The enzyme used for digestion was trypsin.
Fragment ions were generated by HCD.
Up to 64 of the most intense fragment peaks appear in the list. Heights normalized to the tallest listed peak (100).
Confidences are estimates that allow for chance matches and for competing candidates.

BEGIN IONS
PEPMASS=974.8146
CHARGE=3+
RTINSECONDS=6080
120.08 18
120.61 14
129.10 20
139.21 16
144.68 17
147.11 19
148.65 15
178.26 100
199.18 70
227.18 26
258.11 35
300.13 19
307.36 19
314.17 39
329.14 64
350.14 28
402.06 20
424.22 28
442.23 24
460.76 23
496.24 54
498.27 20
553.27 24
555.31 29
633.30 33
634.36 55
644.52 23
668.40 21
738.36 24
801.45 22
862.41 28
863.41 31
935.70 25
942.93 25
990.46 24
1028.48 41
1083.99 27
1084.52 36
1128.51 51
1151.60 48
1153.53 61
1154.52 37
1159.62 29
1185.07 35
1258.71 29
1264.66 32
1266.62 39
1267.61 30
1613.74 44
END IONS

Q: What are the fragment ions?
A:
  120.08 F immonium
  129.10 y1-H2O
  147.11 y1
  199.18 a2
  227.18 b2
  314.17 EAL internal
  329.14 QEA internal
  350.14 SFD internal
  442.23 IQEA internal
  496.24 y4
  555.31 b5
  633.30 y5
  668.40 b6
  862.41 y7
  942.93 y16^2+
  990.46 y8
  1028.48 y18^2+
  1083.99 y19-NH3^2+
  1153.53 y9
  1266.62 y10
  1613.74 y13

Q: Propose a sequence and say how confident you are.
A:
#1 LIQEALAQGNASLAEM(ox)IYQTQHSFDK 0.99

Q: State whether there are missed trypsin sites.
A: No, none.

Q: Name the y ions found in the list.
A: y1, y4, y5, y7, y8, y9, y10, y13, y16 and y18.

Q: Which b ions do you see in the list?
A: b2, b5 and b6.

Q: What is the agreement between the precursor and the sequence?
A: Expected m/z 974.8149; deviation -0.3 ppm.